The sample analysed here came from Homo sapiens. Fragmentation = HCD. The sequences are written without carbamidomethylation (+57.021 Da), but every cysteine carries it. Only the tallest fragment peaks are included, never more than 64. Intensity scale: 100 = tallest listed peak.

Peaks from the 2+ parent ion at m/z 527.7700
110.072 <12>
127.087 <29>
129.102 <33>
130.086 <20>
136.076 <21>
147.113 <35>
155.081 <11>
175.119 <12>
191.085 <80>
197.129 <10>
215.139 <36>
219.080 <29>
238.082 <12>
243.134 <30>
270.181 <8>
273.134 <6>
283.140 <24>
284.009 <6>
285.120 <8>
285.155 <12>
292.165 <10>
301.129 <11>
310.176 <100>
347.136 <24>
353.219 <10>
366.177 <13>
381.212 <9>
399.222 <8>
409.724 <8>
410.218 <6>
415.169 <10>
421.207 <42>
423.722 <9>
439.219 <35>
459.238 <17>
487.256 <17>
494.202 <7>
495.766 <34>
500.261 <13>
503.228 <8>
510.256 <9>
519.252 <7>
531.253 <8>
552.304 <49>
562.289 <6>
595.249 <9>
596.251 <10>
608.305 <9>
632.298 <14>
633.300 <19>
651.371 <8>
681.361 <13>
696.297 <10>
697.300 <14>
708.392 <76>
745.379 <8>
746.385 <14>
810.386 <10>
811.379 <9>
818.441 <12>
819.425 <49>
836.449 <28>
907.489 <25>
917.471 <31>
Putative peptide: M[+15.9949]AQGVLEYK
How sure: about even, 45%
Alternatives: M[+15.9949]AQGVIEYK (about even, 45%)
Fragment ions, taking the likeliest candidate: {"y1-18": 129.10, "y1-17": 130.09, "imm Y": 136.08, "y1": 147.11, "b2-64": 155.08, "a2": 191.09, "internal LE-28": 215.14, "b2": 219.08, "internal LE": 243.13, "internal GVL": 270.18, "b3-64": 283.14, "internal QGV": 285.16, "y2-18": 292.17, "y2": 310.18, "b3": 347.14, "internal GVLE": 399.22, "y7-18^2": 409.72, "y7-17^2": 410.22, "y3-18": 421.21, "y3": 439.22, "parent-64^2": 495.77, "b5": 503.23, "parent-17^2": 519.25, "y4": 552.30, "y5": 651.37, "b7-64": 681.36, "y6": 708.39, "y7-18": 818.44, "y7-17": 819.43, "y7": 836.45, "y8": 907.49}